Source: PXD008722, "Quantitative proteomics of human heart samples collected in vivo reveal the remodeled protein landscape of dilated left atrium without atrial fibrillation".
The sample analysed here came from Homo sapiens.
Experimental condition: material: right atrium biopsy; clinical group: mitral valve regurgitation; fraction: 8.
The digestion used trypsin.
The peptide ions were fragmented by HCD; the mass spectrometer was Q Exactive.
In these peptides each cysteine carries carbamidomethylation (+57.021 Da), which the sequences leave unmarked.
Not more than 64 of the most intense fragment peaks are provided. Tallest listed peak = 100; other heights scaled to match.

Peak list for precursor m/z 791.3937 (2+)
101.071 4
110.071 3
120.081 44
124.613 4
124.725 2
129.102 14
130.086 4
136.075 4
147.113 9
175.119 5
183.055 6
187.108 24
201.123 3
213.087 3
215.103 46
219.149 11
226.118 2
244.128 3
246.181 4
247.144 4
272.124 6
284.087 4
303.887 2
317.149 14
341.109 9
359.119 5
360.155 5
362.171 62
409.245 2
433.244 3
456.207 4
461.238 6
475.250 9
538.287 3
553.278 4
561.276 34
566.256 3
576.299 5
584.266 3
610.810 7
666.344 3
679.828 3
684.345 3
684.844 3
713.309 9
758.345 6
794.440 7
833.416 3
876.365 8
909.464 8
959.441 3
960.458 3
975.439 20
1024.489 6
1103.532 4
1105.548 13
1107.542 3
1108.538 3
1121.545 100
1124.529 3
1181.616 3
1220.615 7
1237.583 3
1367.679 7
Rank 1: no peptide assigned
Observed mass: 1580.773 Da